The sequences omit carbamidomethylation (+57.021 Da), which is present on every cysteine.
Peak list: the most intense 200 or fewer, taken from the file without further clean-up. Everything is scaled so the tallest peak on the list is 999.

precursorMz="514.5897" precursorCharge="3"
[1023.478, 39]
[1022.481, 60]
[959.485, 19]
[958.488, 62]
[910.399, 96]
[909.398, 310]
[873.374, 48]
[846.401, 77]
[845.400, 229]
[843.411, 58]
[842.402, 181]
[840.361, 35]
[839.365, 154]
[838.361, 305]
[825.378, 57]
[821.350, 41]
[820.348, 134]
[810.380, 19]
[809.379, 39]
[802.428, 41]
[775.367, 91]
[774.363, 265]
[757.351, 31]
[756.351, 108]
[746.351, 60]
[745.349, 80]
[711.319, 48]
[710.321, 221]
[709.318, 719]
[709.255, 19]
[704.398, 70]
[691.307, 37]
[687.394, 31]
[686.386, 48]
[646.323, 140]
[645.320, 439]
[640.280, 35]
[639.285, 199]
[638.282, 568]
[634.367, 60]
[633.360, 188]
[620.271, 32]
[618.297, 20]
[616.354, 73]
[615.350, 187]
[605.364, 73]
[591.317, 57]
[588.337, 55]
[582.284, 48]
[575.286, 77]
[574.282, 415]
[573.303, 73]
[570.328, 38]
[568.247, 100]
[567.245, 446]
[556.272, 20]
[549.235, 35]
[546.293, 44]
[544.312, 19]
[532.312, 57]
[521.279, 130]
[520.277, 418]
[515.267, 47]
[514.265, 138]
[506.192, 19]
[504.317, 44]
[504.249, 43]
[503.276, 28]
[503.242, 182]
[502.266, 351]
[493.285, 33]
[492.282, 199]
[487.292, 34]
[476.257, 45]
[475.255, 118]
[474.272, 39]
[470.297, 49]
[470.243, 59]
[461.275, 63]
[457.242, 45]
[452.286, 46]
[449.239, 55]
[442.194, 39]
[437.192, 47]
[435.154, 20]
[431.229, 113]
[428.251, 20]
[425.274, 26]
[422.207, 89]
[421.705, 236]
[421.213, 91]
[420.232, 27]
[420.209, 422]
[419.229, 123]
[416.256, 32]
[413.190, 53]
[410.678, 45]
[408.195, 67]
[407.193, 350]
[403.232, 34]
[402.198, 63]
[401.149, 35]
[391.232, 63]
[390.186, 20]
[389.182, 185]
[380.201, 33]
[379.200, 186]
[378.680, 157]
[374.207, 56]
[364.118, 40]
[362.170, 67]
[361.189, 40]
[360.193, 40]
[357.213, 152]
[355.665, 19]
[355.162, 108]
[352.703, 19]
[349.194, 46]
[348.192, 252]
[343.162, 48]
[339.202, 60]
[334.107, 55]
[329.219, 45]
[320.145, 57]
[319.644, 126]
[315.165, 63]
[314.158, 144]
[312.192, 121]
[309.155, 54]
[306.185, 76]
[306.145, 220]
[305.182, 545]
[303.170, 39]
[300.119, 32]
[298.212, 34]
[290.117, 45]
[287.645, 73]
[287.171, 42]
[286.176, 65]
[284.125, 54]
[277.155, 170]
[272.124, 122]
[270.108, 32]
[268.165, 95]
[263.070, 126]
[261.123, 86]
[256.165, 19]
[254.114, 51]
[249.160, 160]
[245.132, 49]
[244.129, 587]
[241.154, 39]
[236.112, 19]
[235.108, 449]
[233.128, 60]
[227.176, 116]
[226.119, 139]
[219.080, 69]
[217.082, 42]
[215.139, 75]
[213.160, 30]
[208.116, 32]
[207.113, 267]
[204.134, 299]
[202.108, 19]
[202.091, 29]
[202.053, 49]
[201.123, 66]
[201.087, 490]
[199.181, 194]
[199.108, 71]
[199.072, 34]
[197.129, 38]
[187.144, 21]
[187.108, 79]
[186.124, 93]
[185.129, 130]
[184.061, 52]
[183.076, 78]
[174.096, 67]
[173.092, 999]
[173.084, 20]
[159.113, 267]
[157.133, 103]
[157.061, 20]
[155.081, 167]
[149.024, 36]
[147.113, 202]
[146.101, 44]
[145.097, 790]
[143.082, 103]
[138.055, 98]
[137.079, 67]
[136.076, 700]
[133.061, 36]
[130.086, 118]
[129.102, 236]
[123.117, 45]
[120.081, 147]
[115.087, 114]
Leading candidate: TAAYLLAEAAM(ox)DTGK (prob. 99%)
Mods: oxidation on M11
Error: +1.9 ppm
Intensity explained: 77%
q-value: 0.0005
Precursor neutral mass: 1540.747 Da
Residues the ladder does not order: T1-A2
What each peak is:
115.09 → internal AA-28
129.10 → y1-18
130.09 → y1-17
136.08 → immonium Y
137.08 → immonium Y+i
143.08 → internal AA
145.10 → a2
146.10 → a2+i
147.11 → y1
155.08 → b2-18
157.13 → internal LA-28
173.09 → b2
174.10 → b2+i
183.08 → internal AE-18
185.13 → internal LA
186.12 → y2-18
187.11 → y2-17
199.07 → internal DT-18
199.18 → internal LL-28
201.09 → internal AE
202.09 → internal AE+i
204.13 → y2
207.11 → internal AY-28
208.12 → internal AY-28+i
217.08 → internal DT
219.08 → internal AM(ox)
226.12 → b3-18
227.18 → internal LL
235.11 → internal AY
236.11 → internal AY+i
244.13 → b3
245.13 → b3+i
249.16 → internal YL-28
254.11 → internal AEA-18
263.07 → internal M(ox)D
272.12 → internal AEA
277.16 → internal YL
284.13 → y5^2
287.17 → y3-18
287.65 → y6-64^2
290.12 → internal AAM(ox)
298.21 → internal LLA
305.18 → y3
306.15 → internal AAY
306.19 → y3+i
319.64 → y6^2
320.15 → y6^2+i
334.11 → internal AM(ox)D
343.16 → internal AEAA
348.19 → internal AYL
349.19 → internal AYL+i
355.16 → y7^2
355.67 → y7^2+i
364.12 → internal M(ox)DT
379.20 → a4
380.20 → a4+i
389.18 → b4-18
390.19 → b4-18+i
402.20 → y4-18
407.19 → b4
408.20 → b4+i
410.68 → y8-18^2
419.23 → internal AAYL
420.21 → y4
420.23 → internal AAYL+i
421.21 → y4+i
435.15 → internal AM(ox)DT
461.28 → internal AYLL
492.28 → a5
493.29 → a5+i
502.27 → b5-18
520.28 → b5
521.28 → b5+i
549.24 → y5-18
567.25 → y5
568.25 → y5+i
574.28 → y6-64
575.29 → y6-64+i
605.36 → a6
615.35 → b6-18
616.35 → b6-18+i
620.27 → y6-18
633.36 → b6
634.37 → b6+i
638.28 → y6
639.29 → y6+i
645.32 → y7-64
646.32 → y7-64+i
686.39 → b7-18
687.39 → b7-18+i
691.31 → y7-18
704.40 → b7
709.32 → y7
710.32 → y7+i
711.32 → y7+2i
774.36 → y8-64
775.37 → y8-64+i
820.35 → y8-18
821.35 → y8-18+i
838.36 → y8
839.37 → y8+i
840.36 → y8+2i
845.40 → y9-64
846.40 → y9-64+i
909.40 → y9
910.40 → y9+i
958.49 → y10-64
959.49 → y10-64+i
1022.48 → y10
1023.48 → y10+i

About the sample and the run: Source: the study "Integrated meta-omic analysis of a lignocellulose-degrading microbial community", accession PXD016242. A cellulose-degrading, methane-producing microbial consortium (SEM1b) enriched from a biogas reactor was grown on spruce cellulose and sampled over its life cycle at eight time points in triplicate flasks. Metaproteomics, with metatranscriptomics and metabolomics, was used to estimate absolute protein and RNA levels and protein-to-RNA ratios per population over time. Digestion enzyme: trypsin. These are HCD spectra acquired on Q Exactive.